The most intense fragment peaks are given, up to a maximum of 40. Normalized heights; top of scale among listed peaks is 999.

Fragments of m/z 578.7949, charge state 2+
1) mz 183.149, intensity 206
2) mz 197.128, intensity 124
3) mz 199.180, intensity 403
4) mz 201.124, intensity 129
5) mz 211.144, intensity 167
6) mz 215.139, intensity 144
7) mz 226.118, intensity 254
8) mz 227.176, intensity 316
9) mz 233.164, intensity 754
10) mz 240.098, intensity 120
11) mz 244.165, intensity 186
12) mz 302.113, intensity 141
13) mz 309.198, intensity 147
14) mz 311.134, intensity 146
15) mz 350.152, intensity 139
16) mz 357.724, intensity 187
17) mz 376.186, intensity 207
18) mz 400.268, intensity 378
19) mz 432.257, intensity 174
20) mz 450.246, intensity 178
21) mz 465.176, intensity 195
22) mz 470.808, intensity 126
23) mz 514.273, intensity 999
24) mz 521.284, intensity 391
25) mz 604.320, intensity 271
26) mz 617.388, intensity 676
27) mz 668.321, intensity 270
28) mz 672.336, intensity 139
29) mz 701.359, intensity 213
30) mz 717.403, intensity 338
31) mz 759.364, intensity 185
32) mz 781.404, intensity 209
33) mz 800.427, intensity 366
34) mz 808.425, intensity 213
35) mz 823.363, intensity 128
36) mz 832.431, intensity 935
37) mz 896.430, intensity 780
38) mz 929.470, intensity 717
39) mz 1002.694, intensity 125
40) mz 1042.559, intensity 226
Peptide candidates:
1. LFDLM(ox)AFQR - 99%
Modifications: oxidation on M5 | Theoretical neutral mass: 1155.5747 Da | Precursor error: +0.5 ppm | Backbone bonds with an ion: 5 of 8 | Source protein: Aminoglycoside phosphotransferase domain-containing protein (CT2055, Q8KAU7) | Protein positions: 273-281 | Protein's organism: Chlorobaculum tepidum | Precursor neutral mass: 1155.575 Da | Residues the ladder does not order: L1-F2, F7-R9
Assigned peaks: 233.164 [a2]; 376.186 [b3]; 450.246 [y3]; 521.284 [y4]; 604.320 [y5-CH4SO]; 668.321 [y5]; 717.403 [y6-CH4SO]; 781.404 [y6]; 832.431 [y7-CH4SO]; 896.430 [y7]

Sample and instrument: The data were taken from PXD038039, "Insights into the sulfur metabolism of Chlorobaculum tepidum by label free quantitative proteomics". Sampled organism(s): Chlorobaculum tepidum TLS. Recorded for this sample: material: whole cell lysate; time: 40 hours post incubation. Digest: trypsin. The spectra were recorded with HCD fragmentation.